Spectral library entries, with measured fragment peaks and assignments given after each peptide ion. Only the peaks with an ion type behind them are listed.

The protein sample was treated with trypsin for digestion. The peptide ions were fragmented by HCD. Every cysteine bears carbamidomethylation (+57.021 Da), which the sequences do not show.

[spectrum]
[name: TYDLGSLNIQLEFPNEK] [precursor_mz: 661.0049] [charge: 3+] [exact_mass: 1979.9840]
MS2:
147.113(18) <y(1)>, 237.124(77) <a(2)>, 258.145(15) <y(2)-H2O>
265.118(21) <b(2)>, 276.156(11) <y(2)>, 341.145(25) <internal PNE>
380.145(31) <b(3)>, 470.227(16) <y(4)-NH3>, 487.251(100) <y(4)>
619.270(12) <b(6)-H2O>, 634.319(55) <y(5)>, 745.359(11) <y(6)-H2O>
763.362(29) <y(6)>, 876.445(50) <y(7)>
Match confidence: 99%

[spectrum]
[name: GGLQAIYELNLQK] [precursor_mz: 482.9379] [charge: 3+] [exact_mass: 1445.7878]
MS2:
101.072(14) <immonium Q>, 102.056(21) <immonium E>, 115.051(4) <b(2)>
129.103(18) <y(1)-H2O>, 130.087(13) <y(1)-NH3>, 136.076(100) <immonium Y>
143.118(7) <internal GL-CO>, 147.113(20) <y(1)>, 157.134(12) <internal AI-CO>
171.113(5) <internal GL>, 185.129(9) <internal AI>, 200.103(4) <internal QA>
200.139(8) <a(3)>, 215.139(12) <internal EL-CO>, 225.123(8) <internal EL-H2O>
228.134(24) <b(3)>, 242.151(15) <internal LQ>, 243.135(5) <internal EL>
257.161(8) <y(2)-H2O>, 258.144(16) <y(2)-NH3>, 265.119(10) <internal YE-CO>
275.172(13) <y(2)>, 293.114(11) <internal YE>, 299.172(10) <internal GLQ>
313.187(5) <internal LQA>, 339.166(8) <b(4)-NH3>, 341.220(4) <internal LNL>
356.192(12) <b(4)>, 357.178(5) <internal ELN>, 388.254(10) <y(3)>
399.235(4) <a(5)>, 410.204(10) <b(5)-NH3>, 427.230(14) <b(5)>
502.301(18) <y(4)>, 540.318(4) <b(6)>, 615.385(17) <y(5)>
744.434(10) <y(6)>, 907.491(10) <y(7)>
Match confidence: 99%